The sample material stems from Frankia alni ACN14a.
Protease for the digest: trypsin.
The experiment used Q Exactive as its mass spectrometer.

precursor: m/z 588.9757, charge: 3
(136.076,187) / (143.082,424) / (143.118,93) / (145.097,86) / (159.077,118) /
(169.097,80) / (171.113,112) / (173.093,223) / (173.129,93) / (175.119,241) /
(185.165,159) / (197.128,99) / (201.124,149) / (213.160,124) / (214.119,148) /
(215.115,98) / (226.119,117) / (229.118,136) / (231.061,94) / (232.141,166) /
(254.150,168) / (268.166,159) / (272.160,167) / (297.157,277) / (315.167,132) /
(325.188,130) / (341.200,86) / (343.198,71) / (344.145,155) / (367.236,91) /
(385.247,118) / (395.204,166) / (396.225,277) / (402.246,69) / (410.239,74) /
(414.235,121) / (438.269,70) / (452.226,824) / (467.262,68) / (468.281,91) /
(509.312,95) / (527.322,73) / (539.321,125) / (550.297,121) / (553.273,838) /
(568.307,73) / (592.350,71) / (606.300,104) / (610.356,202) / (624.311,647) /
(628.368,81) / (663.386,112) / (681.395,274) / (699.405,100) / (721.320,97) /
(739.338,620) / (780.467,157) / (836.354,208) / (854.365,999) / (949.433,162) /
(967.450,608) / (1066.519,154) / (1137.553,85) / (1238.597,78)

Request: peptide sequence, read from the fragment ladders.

The precursor ion (m/z 588.9757, charge 3+) has a neutral mass of 1763.905 Da.

y series, C-terminal residue first, counted from water plus a proton (19.018):
y1 175.119: +156.101 = R
y2 232.141: +57.022 = G
y3 395.204: +163.063 = Y
y4 452.226: +57.022 = G
y5 553.273: +101.047 = T
y6 624.311: +71.038 = A
y7 739.338: +115.027 = D
y8 854.365: +115.027 = D
y9 967.450: +113.085 = L/I
y10 1066.519: +99.069 = V
y11 1137.553: +71.034 = A
y12 1238.597: +101.044 = T
Last y -> MH+ (whole peptide): 526.32 = residues not identified by this step

In the b series, reading runs from the N-terminus and begins at a proton (1.007):
b2 143.082: +142.075 = possibly A + A
b3 214.119: +71.037 = A
b4 315.167: +101.048 = T
b5 414.235: +99.068 = V
b6 527.322: +113.087 = L/I
b7 628.368: +101.046 = T
b8 699.405: +71.037 = A

The steps fix <gap 142.075>ATVLTAVLDDATGYGR, where a mass stands for residues that they leave open. I and L are not distinguished.

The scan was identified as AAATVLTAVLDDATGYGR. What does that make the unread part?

- AA: calculated 142.074, observed 142.075
Its calculated mass is 1763.905 Da, and the precursor gives 1763.905.

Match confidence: 0.99
Fragment ions: 175.119: y1, 232.141: y2, 395.204: y3, 452.226: y4, 553.273: y5, 624.311: y6, 739.338: y7, 854.365: y8, 967.450: y9, 1066.519: y10, 1137.553: y11, 1238.597: y12, 143.082: b2, 214.119: b3, 315.167: b4, 414.235: b5, 527.322: b6, 628.368: b7, 699.405: b8, 215.115: y2-17, 606.300: y6-18, 721.320: y7-18, 836.354: y8-18, 949.433: y9-18, 297.157: b4-18, 396.225: b5-18, 509.312: b6-18, 610.356: b7-18, 681.395: b8-18, 780.467: b9-18, 143.118: internal AV-28, 145.097: internal AT-28, 159.077: internal TG, 171.113: internal AV, 173.093: internal AT, 173.129: internal TV-28, 185.165: internal VL-28, 201.124: internal TV, 213.160: internal VL, 229.118: internal LD, 231.061: internal DD, 254.150: internal ATV-18, 272.160: internal ATV, 343.198: internal AATV, 344.145: internal LDD, 385.247: internal ATVL, 136.076: immonium Y